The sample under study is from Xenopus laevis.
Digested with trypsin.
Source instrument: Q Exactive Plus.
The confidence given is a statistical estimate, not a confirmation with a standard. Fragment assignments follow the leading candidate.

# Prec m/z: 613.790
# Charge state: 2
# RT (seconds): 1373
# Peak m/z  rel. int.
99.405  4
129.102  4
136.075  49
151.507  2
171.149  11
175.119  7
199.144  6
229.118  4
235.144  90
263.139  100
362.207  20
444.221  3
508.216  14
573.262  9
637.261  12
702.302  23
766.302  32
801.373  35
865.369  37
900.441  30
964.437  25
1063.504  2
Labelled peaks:
- 136.08: imm. Y
- 171.15: internal VV-CO
- 175.12: y1
- 199.14: internal VV
- 229.12: internal VE
- 235.14: a2
- 263.14: b2
- 362.21: b3
- 444.22: y4-CH4SO
- 508.22: y4
- 573.26: y5-CH4SO
- 637.26: y5
- 702.30: y6-CH4SO
- 766.30: y6
- 801.37: y7-CH4SO
- 865.37: y7
- 900.44: y8-CH4SO
- 964.44: y8
- 1063.50: y9-CH4SO
Interpretation: VYVVEEGM[Oxidation]ER
Posterior probability: 99%
PTMs: oxidation on M8 | Elemental formula: C52H83N13O19S | Calculated mass: 1225.5649 Da | Matched intensity: 98% | Backbone bonds with an ion: 6 of 9 | Stretches of unproven order: V1-Y2, G7-E9